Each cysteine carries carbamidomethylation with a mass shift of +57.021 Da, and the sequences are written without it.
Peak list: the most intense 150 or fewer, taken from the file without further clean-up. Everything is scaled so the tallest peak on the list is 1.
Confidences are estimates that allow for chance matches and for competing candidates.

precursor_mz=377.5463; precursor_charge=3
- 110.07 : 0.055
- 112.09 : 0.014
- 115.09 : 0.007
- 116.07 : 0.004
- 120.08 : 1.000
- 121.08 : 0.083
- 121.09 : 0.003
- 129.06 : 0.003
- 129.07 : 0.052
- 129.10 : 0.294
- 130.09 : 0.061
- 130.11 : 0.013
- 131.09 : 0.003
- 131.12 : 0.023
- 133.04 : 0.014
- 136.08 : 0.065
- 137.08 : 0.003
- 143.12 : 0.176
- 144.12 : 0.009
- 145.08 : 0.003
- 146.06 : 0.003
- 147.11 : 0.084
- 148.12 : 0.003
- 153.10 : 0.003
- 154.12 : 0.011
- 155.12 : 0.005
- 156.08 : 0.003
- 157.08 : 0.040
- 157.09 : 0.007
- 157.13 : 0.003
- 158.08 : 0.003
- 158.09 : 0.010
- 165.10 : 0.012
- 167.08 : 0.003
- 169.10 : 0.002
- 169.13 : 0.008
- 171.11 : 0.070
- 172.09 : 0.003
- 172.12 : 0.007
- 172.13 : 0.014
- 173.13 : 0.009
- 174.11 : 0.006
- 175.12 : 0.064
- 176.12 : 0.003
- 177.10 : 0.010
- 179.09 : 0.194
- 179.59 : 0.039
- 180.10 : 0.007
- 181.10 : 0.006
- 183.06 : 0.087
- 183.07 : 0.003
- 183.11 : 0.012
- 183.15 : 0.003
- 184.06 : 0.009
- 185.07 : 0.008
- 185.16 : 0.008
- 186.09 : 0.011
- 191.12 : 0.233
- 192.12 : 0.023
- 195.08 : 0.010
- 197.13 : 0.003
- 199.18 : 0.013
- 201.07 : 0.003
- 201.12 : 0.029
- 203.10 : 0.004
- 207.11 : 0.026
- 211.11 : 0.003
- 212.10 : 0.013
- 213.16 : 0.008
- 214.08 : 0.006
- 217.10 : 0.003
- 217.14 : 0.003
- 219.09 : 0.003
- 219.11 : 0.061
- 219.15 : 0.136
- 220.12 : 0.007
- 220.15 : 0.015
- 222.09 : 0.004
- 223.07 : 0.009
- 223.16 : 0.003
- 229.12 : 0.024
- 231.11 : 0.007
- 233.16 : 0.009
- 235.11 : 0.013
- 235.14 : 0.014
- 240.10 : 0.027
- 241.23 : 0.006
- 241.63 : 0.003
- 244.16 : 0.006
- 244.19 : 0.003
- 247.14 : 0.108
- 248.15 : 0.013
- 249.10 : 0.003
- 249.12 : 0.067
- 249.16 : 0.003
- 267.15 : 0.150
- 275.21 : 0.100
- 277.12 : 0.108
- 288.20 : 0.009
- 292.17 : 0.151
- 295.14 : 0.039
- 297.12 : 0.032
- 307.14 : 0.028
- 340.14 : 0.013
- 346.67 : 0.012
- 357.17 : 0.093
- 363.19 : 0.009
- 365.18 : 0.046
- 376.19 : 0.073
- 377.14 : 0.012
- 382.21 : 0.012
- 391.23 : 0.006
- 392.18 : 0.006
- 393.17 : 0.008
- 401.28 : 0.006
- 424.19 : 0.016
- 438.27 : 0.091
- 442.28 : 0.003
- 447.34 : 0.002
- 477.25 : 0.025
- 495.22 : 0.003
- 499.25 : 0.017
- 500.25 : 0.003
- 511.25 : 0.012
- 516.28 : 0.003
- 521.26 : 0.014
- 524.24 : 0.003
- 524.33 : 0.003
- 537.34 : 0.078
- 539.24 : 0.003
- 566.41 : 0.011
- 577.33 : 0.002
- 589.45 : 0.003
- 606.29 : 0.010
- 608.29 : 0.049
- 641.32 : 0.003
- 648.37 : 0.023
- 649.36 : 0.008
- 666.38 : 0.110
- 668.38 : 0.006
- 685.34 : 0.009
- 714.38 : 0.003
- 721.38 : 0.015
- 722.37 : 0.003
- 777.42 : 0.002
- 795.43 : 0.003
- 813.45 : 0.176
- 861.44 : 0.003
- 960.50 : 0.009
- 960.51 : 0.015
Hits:
1) VAFFEVYKK - confident, 99%
Modified residues: none
Formula: C57H83N11O13
Calculated mass: 1129.6172 Da
Explained intensity: 66%
Bond coverage: 7 of 8
Peak annotations:
  120.08 immonium F
  121.08 immonium F M+1
  129.10 y1-H2O
  130.09 y1-NH3
  130.11 y1-H2O M+1
  131.09 y1-NH3 M+1
  136.08 immonium Y
  137.08 immonium Y M+1
  143.12 a2
  144.12 a2 M+1
  147.11 y1
  148.12 y1 M+1
  153.10 b2-H2O
  171.11 b2
  172.12 b2 M+1
  191.12 int(AF-CO)
  192.12 int(AF-CO) M+1
  201.12 int(EV-CO)
  211.11 int(EV-H2O)
  219.11 int(AF)
  220.12 int(AF) M+1
  229.12 int(EV)
  249.12 int(FE-CO)
  267.15 int(FF-CO)
  275.21 y2
  277.12 int(FE)
  292.17 int(YK)
  295.14 int(FF)
  376.19 int(FEV)
  392.18 int(EVY)
  424.19 int(FFE)
  438.27 y3
  537.34 y4
  648.37 y5-H2O
  649.36 y5-NH3
  666.38 y5
  813.45 y6

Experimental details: The study covers Spodoptera frugiperda and Trichoplusia ni. Conditions of this sample: strain: Sf21; material: cells; extract: tryptic peptides, high pH reversed-phase prefractionated; method: MaxQuant Andromeda peak list, HCD FTMS. Digestion: trypsin. Fragment peaks have been charge-reduced to 1+ wherever their charge could be determined.